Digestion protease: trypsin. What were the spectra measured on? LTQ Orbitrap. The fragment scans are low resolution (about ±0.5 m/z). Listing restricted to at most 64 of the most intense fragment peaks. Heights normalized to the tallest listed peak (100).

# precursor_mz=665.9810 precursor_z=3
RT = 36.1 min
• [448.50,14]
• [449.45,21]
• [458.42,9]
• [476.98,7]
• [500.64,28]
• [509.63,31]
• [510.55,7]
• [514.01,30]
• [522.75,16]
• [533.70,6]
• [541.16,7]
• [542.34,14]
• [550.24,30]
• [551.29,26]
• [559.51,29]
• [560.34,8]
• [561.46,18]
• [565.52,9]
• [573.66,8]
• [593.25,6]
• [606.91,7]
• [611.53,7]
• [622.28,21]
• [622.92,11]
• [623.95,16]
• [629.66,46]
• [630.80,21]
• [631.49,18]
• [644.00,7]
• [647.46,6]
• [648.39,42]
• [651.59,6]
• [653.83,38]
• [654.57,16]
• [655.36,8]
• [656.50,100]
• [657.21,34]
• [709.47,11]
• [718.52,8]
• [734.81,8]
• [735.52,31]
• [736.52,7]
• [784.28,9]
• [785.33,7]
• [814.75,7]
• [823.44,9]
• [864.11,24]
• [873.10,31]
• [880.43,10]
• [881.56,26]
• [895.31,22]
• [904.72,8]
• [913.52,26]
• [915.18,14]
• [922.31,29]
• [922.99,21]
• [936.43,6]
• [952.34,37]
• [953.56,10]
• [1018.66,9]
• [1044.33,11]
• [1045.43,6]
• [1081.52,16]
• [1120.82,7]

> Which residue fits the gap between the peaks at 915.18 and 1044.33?
Gap: 129.15 | Match: glutamate (E) | Residue mass: 129.04

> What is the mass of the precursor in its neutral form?
1994.921 Da, the result of (m/z minus 1.00728) times 3.

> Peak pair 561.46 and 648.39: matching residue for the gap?
gap=86.93; residue=serine (S); residue mass=87.03

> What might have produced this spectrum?
AMHQSQTMEGC[+57.0215]SSPIVVK[+6.0201] (99%)

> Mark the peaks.
648.39,y6
952.34,y9
657.21,y12++
735.52,y7
873.10,b16++
922.31,b17++
913.52,b17-H2O++
895.31,y8
622.28,b11-H2O++
631.49,b11++ or y6-NH3
561.46,y5
1081.52,y10
522.75,b9++
448.50,y8++
542.34,b10-H2O++
915.18,b8
1044.33,b9
709.47,b13-H2O++
823.44,b15++
458.42,b8++
784.28,b7
718.52,b13++ or y7-NH3
476.98,y9++
736.52,y7 M+1
606.91,y11++
541.16,y10++
1045.43,b9 M+1